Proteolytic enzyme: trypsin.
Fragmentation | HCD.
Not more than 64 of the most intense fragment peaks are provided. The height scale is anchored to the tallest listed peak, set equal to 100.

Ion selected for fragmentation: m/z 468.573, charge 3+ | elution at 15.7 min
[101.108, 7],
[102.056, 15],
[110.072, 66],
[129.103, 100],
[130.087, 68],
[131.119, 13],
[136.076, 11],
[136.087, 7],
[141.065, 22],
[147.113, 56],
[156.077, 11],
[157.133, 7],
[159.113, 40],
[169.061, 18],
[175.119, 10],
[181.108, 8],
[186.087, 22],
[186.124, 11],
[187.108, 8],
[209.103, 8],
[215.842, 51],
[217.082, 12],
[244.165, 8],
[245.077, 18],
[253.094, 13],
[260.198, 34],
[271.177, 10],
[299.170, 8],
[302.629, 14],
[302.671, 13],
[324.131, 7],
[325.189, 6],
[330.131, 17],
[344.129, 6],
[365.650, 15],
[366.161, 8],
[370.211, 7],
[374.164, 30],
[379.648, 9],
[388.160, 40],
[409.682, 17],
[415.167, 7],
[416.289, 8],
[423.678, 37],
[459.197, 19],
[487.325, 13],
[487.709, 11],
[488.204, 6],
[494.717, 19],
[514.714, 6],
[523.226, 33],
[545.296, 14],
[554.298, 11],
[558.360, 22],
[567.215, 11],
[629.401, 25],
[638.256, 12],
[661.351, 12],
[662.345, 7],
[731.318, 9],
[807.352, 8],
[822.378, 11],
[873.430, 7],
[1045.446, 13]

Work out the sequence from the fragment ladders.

Precursor (3+) at m/z 468.573: neutral mass 1402.697 Da.

With water plus a proton (19.018) as the starting point, the y ladder from the C-terminus reads:
y1 147.113: +128.095 = K
y2 260.198: +113.085 = L/I
y 416.289: +156.091 = a gap, perhaps R, or G + V
y 487.325: +71.036 = A
y 558.360: +71.035 = A
y 629.401: +71.041 = A
How far from the last y ion to MH+? 774.30 = an unread stretch

b ladder, starting at 1.007 for a proton, read from the N-terminus:
b2 186.087: +185.080 = a gap, perhaps A + N, or G + Q
b 567.215: +381.128 = an unread stretch
b 638.256: +71.041 = A
b 1045.446: +407.190 = an unread stretch
The whole peptide (MH+ - H2O) lies 340.25 above the last b ion, matching an unread stretch

Given the precursor mass, the b ion at 638.256 and the y ion at 629.401 break bonds that are 137.05 apart: H
Given the precursor mass, the b ion at 1045.446 and the y ion at 416.289 break bonds that are 57.02 apart: G
Given the precursor mass, the b ion at 1045.446 and the y ion at 260.198 break bonds that are 99.07 apart: V

Sequence with mass gaps: <gap 185.080><gap 381.128>AHAAAGVLK. L stands for leucine or isoleucine, which have the same mass.

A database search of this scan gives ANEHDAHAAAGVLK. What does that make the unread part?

- AN: calculated 185.080, observed 185.080
- EHD: calculated 381.128, observed 381.128
Whole peptide: calculated 1402.695 Da, measured 1402.697.

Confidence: 99%
Peak annotations: 129.103 = y1-H2O | 130.087 = y1-NH3 | 110.072 = H immonium | 147.113 = y1 | 388.160 = b7++ | 423.678 = b8++ | 260.198 = y2 | 523.226 = b11++ | 629.401 = y7 | 186.087 = b2 | 558.360 = y6 | 459.197 = b9++ | 494.717 = b10++ | 169.061 = b2-NH3 | 102.056 = E immonium | 545.296 = y11++ | 487.325 = y5 | 253.094 = int HD | 1045.446 = b11 | 638.256 = b6 | 567.215 = b5 | 379.648 = b7-NH3++ | 416.289 = y4 | 209.103 = int AH | 299.170 = int AAGV | 181.108 = int AH-CO | 244.165 = y5++ | 101.108 = K immonium | 415.167 = b8-NH3++ | 324.131 = int HDA | 514.714 = b11-NH3++